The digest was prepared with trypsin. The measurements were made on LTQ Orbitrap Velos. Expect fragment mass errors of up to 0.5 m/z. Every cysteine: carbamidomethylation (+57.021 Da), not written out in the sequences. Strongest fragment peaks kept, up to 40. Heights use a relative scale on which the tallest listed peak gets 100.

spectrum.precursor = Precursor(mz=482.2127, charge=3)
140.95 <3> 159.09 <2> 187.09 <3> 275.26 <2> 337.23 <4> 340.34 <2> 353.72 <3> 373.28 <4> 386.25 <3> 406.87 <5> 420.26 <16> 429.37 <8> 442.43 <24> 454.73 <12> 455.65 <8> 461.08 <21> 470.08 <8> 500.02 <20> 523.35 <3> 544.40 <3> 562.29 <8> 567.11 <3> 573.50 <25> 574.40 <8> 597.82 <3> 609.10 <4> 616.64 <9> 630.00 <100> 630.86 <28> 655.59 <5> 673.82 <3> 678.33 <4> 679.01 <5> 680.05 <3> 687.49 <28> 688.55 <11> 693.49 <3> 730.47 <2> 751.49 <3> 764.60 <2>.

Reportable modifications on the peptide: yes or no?
Yes. To report: oxidation on M4 and oxidation on M8.

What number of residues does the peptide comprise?
Its length is 12 residues.

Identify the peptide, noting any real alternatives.
1. ADLM[Oxidation]DAHM[Oxidation]YAFK 0.99

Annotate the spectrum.
159.09 (a2+), 187.09 (b2+), 406.87 (y6++), 420.26 (y10+++), 442.43 (y7++), 500.02 (y8++), 562.29 (b5+), 573.50 (y9++), 630.00 (y10++), 687.49 (y11++)